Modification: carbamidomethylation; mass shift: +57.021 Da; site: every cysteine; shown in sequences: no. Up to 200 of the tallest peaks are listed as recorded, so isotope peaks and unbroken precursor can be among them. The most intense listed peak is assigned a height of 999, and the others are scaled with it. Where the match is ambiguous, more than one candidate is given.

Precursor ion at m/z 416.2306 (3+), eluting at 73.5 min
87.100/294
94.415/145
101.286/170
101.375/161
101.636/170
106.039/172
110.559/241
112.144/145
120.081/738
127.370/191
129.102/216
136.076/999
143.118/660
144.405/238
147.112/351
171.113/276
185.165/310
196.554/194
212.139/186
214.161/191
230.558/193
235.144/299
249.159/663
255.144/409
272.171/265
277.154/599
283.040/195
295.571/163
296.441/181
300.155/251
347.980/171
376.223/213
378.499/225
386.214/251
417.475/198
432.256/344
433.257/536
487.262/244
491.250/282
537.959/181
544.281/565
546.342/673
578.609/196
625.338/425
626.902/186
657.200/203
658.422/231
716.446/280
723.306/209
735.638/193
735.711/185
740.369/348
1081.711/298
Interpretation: IYVIDVGTNPR
Probability correct: 99%
Lower-ranked matches: none
Mass error: -1.4 ppm
Backbone bonds with an ion: 6 of 10
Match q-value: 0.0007
Protein: Methanethiol oxidase (SELENBP1, A0A671U4Y0)
Location: 104-114
Taxon: Sparus aurata
Measured neutral mass: 1245.670 Da
Peak assignments:
imm Y: 136.076
a2: 249.159
y2-NH3: 255.144
y2: 272.171
b2: 277.154
b3: 376.223
y3: 386.214
y4: 487.262
internal-YVID: 491.250
y5: 544.281
y6-H2O: 625.338
y7-H2O: 740.369

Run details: The sample was prepared from Sparus aurata. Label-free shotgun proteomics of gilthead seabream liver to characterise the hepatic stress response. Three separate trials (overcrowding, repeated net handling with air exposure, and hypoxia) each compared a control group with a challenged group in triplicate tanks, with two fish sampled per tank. Conditions of this sample: material: liver; trial: overcrowding; time: 54 days. Proteolysis: trypsin. Measured on Q Exactive.